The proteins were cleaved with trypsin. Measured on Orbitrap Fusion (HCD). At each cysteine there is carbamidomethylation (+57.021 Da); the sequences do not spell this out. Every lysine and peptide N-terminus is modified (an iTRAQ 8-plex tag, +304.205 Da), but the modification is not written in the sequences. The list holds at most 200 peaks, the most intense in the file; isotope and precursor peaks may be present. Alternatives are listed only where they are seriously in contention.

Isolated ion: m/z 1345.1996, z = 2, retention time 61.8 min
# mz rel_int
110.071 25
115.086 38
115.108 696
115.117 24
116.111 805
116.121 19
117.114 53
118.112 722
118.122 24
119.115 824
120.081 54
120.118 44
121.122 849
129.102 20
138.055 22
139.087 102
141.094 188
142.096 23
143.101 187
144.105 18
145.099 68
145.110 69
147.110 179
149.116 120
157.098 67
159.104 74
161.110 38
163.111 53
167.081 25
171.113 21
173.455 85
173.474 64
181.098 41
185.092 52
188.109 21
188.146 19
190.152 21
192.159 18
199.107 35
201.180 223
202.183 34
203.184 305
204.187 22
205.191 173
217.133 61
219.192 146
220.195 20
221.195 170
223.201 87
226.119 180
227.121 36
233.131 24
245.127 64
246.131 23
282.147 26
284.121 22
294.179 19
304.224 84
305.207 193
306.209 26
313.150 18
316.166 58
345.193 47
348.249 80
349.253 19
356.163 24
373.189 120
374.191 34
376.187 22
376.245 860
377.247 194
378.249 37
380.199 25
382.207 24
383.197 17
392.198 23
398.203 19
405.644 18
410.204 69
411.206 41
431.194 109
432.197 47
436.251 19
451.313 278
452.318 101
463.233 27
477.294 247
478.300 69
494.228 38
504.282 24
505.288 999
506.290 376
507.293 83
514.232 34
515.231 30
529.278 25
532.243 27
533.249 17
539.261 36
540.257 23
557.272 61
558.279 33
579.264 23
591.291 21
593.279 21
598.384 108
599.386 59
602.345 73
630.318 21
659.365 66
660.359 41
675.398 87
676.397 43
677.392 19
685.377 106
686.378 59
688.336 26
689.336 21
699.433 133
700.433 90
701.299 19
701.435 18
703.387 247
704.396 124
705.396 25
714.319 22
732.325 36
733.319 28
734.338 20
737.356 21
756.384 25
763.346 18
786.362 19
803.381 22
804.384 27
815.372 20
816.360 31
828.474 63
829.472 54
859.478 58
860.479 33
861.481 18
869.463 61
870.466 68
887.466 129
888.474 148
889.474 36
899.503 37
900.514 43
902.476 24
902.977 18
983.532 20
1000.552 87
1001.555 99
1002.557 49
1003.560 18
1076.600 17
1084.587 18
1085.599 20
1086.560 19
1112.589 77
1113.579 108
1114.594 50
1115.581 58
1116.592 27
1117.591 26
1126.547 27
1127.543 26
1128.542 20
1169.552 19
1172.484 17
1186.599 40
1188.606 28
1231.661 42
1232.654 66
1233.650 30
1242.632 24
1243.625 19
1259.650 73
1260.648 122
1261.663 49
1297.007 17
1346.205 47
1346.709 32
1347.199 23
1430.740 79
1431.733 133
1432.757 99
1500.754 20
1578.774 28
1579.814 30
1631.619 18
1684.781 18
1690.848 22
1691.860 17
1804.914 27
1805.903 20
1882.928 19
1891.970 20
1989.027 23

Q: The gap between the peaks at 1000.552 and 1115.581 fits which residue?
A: Gap: 115.029 | Match: aspartate (D) | Residue mass: 115.027

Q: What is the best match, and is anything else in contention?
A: AEPTPSPQFPFADTAETFK (almost certain)

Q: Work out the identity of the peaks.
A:
451.313	y1
598.384	y2
699.433	y3
828.474	y4
899.503	y5
1000.552	y6
1115.581	y7
1186.599	y8
1430.740	y10
376.245	b1
505.288	b2
602.345	b3
703.387	b4
887.466	b6
1112.589	b8
1259.650	b9
983.532	y6-NH3
685.377	b4-H2O
869.463	b6-H2O
1242.632	b9-NH3
348.249	a1
477.294	a2
675.398	a4
859.478	a6
1084.587	a8
1231.661	a9
157.098	int(PS-CO)
167.081	int(PS-H2O)
171.113	int(PT-CO)
181.098	int(PT-H2O)
185.092	int(PS)
199.107	int(PT)
217.133	int(FP-CO)
226.119	int(PQ)
245.127	int(FP)
313.150	int(SPQ)
316.166	int(PFA)
410.204	int(PSPQ)
463.233	int(FPFA)
557.272	int(PSPQF)
688.336	int(PQFPFA)
115.108	reporter
115.117	reporter
116.111	reporter
116.121	reporter
117.114	reporter
118.112	reporter
118.122	reporter
119.115	reporter
120.118	reporter
121.122	reporter
227.121	int(PQ) M+1
246.131	int(FP) M+1
349.253	a1 M+1
377.247	b1 M+1
378.249	b1 M+2
411.206	int(PSPQ) M+1
452.318	y1 M+1
478.300	a2 M+1
506.290	b2 M+1
507.293	b2 M+2
558.279	int(PSPQF) M+1
599.386	y2 M+1
676.397	a4 M+1
686.378	b4-H2O M+1
689.336	int(PQFPFA) M+1
700.433	y3 M+1
701.435	y3 M+2
704.396	b4 M+1
705.396	b4 M+2
829.472	y4 M+1
860.479	a6 M+1
861.481	a6 M+2
1001.555	y6 M+1
1002.557	y6 M+2
1003.560	y6 M+3
1085.599	a8 M+1
1116.592	y7 M+1
1117.591	y7 M+2
1243.625	b9-NH3 M+1
1431.733	y10 M+1

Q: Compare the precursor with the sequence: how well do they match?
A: Using the theoretical m/z of 1345.2021, one obtains an error of -1.9 ppm.